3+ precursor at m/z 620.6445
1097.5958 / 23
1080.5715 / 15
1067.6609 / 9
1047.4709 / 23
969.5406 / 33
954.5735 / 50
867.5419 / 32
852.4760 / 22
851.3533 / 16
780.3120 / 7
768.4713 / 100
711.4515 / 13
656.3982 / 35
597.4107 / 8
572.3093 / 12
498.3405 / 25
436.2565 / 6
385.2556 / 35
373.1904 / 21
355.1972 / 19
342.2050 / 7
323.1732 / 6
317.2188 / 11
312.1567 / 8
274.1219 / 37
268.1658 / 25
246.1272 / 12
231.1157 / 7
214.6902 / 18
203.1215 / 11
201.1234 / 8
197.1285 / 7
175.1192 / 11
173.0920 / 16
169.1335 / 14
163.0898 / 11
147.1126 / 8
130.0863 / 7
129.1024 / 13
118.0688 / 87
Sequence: MVVELIQPVAC(cam)EQGMR (0.90)
Modified residues: carbamidomethylation on C11
Formula: C78H134N22O24S3
Calculated monoisotopic mass: 1858.9103 Da
Precursor error: +0.7 ppm
Backbone bonds with an ion: 7 of 15
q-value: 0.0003
Source protein: Elongation factor Tu (LOC100830133, I1IB68)
Species: Brachypodium distachyon
Measured neutral mass: 1858.912 Da
Residues the ladder does not order: M1-V2, V3-L5, I6-Q7, P8-V9, C11-E12, Q13-M15
Identified fragments: y_1 at 175.1192, a_2 at 203.1215, b_2 at 231.1157, y_4 2+ at 246.1272, b_5 at 572.3093, y_6 at 780.3120, y_7 at 851.3533, y_9 at 1047.4709

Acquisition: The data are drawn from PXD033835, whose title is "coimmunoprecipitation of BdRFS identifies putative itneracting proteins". Organism(s): Brachypodium distachyon. Digest: trypsin. Instrument: Q Exactive HF. The peak lists were processed by MaxQuant, which moves fragments of known charge to their 1+ m/z.